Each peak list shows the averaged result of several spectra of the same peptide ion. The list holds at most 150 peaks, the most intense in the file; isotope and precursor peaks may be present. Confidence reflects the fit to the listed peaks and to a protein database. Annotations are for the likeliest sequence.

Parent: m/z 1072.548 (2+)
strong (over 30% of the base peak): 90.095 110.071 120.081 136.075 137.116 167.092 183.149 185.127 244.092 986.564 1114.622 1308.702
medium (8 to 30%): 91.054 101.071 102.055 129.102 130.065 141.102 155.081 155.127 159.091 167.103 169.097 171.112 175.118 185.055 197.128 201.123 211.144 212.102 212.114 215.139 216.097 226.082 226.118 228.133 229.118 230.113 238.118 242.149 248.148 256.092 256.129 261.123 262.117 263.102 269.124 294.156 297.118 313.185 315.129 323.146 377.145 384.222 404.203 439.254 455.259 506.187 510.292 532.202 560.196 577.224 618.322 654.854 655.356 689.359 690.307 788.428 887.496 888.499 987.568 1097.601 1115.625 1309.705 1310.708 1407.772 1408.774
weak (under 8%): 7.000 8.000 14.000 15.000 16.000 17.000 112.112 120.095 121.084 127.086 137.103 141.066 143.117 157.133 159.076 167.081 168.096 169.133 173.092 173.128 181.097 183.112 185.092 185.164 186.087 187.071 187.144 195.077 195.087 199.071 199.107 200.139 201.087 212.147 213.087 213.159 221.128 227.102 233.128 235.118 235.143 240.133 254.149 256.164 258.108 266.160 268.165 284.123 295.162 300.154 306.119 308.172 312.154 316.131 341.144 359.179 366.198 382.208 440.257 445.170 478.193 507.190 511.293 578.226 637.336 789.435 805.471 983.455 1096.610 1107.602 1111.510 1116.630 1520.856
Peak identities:
263.102: b2
377.145: b3
506.187: b4
577.224: b5
690.307: b6
983.455: b8
1111.510: b9
560.196: b5-NH3
478.193: a4
101.071: immonium Q
102.055: immonium E
110.071: immonium H
120.081: immonium F
136.075: immonium Y
121.084: immonium F isotope
507.190: b4 isotope
578.226: b5 isotope
Peptide call: DFNEALVH[+57.0215]QVVVAYAAGAR[+57.0215] 90%
Mods: carbamidomethylation on H8 and carbamidomethylation on R19
Elemental formula: C95H146N28O29
Share of listed intensity explained: 17%
Backbone bonds with an ion: 7 of 18
From protein: Large ribosomal subunit protein uL4 (rplD, P60723)
Position in protein: 22-40
Organism: Escherichia coli
Residues whose order the peaks leave open: D1-F2, V7-H8, V10-R19

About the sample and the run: Origin (species): Escherichia coli. Fragmentation technique: HCD.